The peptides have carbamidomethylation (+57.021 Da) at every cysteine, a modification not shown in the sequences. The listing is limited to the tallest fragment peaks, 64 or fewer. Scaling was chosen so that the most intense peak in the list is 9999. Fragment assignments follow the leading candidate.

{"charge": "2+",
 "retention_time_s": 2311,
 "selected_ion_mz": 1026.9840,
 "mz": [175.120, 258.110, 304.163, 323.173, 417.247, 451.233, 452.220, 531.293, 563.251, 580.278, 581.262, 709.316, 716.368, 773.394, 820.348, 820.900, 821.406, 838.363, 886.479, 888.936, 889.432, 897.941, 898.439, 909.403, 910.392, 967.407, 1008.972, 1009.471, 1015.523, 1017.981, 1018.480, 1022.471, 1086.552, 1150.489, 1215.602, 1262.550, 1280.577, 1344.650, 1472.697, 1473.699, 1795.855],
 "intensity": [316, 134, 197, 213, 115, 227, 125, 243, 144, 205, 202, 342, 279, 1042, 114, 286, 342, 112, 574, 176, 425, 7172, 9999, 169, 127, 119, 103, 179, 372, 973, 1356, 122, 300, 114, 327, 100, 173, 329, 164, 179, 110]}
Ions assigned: 175.120 y1+ | 258.110 b2+ | 304.163 y2+ | 323.173 int(PGPA) | 417.247 y3+ | 452.220 int(PGPAQ[Deamidated]) | 531.293 y4+ | 563.251 b6-NH3+ | 580.278 b6+ | 581.262 int(PGPAQ[Deamidated]E) | 709.316 b7+ | 716.368 y6+ | 773.394 y7+ | 820.348 b8-H2O+ | 821.406 y15++ | 838.363 b8+ | 886.479 y8+ | 889.432 y17-H2O++ | 898.439 y17++ | 967.407 b9+ | 1015.523 y9+ | 1017.981 parent-H2O++ | 1018.480 parent-NH3++ | 1086.552 y10+ | 1215.602 y11+ | 1262.550 b12-H2O+ | 1280.577 b12+ | 1344.650 y12+ | 1473.699 y13+ | 1795.855 y17+
Top hit: QEPGPAQ[Deamidated]EEAELGGQNLER
Confidence in the match: fairly confident
Other contenders: none
Chemical formula: C84H133N25O35; Theoretical neutral mass: 2051.9396 Da; Matched intensity: 69%; Bond coverage: 14 of 18; From protein: Break repair meiotic recombinase recruitment factor 1 (BRME1, Q0VDD7); Organism: Homo sapiens; Measured neutral mass: 2051.953 Da; Residues whose order the peaks leave open: Q1-E2, P3-G4, P5-A6, G14-Q15

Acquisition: Sample: Homo sapiens. Peptides were produced with trypsin as the protease. Precursors were fragmented using HCD.